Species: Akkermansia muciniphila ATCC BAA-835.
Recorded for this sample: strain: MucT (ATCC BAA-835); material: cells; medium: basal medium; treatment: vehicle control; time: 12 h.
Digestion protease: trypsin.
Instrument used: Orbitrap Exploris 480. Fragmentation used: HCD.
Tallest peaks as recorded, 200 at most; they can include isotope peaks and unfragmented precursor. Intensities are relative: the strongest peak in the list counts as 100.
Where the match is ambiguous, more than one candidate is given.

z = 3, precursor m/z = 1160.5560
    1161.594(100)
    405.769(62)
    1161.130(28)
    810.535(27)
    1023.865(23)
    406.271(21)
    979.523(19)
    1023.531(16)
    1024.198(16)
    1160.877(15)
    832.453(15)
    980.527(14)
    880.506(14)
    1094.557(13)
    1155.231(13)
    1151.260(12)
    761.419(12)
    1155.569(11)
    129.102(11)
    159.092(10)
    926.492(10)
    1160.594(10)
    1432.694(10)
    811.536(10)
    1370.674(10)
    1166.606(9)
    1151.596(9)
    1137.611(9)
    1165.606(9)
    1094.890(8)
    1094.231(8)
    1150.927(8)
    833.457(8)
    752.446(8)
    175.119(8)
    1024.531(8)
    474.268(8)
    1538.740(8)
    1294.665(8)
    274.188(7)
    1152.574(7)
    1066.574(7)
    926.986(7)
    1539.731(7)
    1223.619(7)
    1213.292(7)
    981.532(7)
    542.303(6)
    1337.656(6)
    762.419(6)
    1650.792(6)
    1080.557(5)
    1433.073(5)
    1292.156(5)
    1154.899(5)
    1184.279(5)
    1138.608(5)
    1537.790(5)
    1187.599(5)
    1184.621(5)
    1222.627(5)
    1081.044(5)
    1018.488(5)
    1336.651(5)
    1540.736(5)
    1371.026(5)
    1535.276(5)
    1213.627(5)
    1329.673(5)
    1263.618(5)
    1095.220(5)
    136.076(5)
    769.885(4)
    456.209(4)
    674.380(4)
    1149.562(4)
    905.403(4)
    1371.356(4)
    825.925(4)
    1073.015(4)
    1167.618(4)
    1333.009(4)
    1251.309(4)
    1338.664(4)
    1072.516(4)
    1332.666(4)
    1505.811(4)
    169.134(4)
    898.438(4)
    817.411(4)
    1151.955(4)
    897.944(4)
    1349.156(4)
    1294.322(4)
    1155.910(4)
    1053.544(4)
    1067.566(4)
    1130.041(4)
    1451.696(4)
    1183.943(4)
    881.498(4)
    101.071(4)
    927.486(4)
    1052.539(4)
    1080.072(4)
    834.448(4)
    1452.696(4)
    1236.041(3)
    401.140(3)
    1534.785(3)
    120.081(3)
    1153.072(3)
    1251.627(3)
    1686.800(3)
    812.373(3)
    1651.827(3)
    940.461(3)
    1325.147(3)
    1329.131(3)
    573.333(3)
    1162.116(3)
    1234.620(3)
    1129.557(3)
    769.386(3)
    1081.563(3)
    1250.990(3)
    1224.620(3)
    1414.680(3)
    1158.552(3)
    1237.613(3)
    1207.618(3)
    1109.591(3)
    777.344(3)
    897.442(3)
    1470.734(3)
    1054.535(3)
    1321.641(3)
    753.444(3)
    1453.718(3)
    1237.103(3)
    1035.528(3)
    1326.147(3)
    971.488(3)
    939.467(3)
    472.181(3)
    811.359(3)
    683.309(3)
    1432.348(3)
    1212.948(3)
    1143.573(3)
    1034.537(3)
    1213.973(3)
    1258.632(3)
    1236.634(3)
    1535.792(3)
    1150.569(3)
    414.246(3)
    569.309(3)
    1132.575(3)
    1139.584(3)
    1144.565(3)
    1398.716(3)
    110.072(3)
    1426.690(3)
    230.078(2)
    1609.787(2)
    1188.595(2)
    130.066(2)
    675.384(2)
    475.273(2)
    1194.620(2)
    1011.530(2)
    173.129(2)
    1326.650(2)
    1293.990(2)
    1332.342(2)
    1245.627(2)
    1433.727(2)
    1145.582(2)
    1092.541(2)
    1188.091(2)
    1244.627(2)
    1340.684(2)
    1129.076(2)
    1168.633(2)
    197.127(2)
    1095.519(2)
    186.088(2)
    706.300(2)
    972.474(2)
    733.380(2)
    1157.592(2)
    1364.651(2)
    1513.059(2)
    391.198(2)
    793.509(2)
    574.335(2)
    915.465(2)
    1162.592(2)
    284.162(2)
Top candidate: KFDEYQKLIEENAGQFSDNGWFASTVAEVR isolated at M+1
Certainty: 55%
Other candidates: KFDEYQKLIEENAGQFSDN[Deamidated]GWFASTVAEVR (confidence 15%); KFDEYQKLIEENAGQ[Deamidated]FSDNGWFASTVAEVR (confidence 10%); KFDEYQKLIEEN[Deamidated]AGQFSDNGWFASTVAEVR (confidence 5%); anything else (confidence 15%)
Protein: Redoxin domain protein (Amuc_0260, B2UMF4); Location: 581-610; Precursor neutral mass: 3478.646 Da (M+1 peak)
Peak identities, assuming the first:
979.523	y9
832.453	y8
980.527	y9 M+1
761.419	y7
159.092	Imm-W
1166.606	b9 M+1
1165.606	b9
833.457	y8 M+1
175.119	y1
474.268	y4
1538.740	y14
274.188	y2
1539.731	y14 M+1
981.532	y9 M+2
1337.656	y12 M+1
762.419	y7 M+1
1222.627	y11
1336.651	y12
1540.736	y14 M+2
136.076	Imm-Y
769.885	b12^2+ M+1
674.380	y6
1167.618	b9 M+2
1338.664	y12 M+2
898.438	b15^2+ M+2
897.944	b15^2+ M+1
1053.544	b8 M+1
1451.696	y13
101.071	Imm-Q
1052.539	b8
1452.696	y13 M+1
120.081	Imm-F
573.333	y5
769.386	b12^2+
897.442	b15^2+
1035.528	b8-NH3
939.467	b7
811.359	b6
683.309	b5
1034.537	b8-H2O
675.384	y6 M+1
475.273	y4 M+1
391.198	b3
574.335	y5 M+1